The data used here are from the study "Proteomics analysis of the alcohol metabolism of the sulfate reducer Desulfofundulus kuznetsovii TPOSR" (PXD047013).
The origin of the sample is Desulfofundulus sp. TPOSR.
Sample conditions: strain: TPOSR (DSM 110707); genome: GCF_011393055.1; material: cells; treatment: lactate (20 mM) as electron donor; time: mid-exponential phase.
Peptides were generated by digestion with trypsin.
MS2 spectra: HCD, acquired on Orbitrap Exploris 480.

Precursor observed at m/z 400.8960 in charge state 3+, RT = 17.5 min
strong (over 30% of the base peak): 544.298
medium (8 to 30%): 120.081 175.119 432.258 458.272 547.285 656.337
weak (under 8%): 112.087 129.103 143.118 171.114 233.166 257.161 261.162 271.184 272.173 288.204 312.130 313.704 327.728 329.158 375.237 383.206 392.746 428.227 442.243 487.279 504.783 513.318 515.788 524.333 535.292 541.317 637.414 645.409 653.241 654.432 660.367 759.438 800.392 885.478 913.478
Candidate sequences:
  IGDRVIDGSLR [confident, 99%]
Molecular formula: C50H89N17O17
Theoretical neutral mass: 1199.6622 Da
Mass error: +3.3 ppm
Matched intensity: 74%
Backbone bonds with an ion: 10 of 10
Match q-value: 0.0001
Residues the ladder does not order: none
Matched peaks:
imm R-NH3	112.087
a2	143.118
b2	171.114
y1	175.119
y2	288.204
GDR internal	329.158
y3	375.237
GDRV internal	428.227
y4	432.258
b4	442.243
y8 2+	458.272
b10-H2O 2+	504.783
a5	513.318
y9 2+	515.788
y10-H2O 2+	535.292
b5	541.317
y10 2+	544.298
y5	547.285
y6	660.367
y7	759.438
a9	885.478
b9	913.478